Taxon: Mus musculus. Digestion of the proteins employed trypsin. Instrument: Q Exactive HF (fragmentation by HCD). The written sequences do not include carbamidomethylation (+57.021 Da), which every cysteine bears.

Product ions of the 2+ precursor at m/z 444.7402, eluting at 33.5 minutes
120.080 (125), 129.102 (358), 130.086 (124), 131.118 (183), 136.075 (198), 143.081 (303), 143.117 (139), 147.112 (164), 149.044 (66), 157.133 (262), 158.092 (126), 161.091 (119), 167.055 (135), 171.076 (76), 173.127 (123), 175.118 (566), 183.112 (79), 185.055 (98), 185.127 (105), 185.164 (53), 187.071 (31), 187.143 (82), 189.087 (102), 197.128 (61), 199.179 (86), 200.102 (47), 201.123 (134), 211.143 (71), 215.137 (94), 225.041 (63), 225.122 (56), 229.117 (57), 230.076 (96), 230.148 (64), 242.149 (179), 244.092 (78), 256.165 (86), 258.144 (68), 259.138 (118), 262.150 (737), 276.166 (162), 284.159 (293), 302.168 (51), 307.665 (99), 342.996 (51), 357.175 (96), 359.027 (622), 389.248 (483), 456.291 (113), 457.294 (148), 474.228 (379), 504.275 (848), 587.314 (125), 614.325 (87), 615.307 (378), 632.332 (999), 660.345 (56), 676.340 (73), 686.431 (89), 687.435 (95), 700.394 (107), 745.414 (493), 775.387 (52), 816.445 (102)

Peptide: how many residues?
Number of residues: 8.

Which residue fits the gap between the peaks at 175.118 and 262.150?
Observed 87.032, residue mass 87.032, matched to serine (S).

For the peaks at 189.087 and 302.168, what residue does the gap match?
The gap comes to 113.081. The residue that fits is leucine or isoleucine (L/I), residue mass 113.084.

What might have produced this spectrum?
TSLIPDSR [98%]

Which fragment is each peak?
[(158.092, "y1-NH3"), (161.091, "a2"), (171.076, "b2-H2O"), (175.118, "y1"), (189.087, "b2"), (262.150, "y2"), (284.159, "b3-H2O"), (302.168, "b3"), (474.228, "y4"), (587.314, "y5"), (700.394, "y6")]

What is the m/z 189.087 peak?
m/z 189.087 is assigned as b2, that is, the first 2 residues (TS), charge 1+.

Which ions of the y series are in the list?
y1, y2, y4, y5 and y6.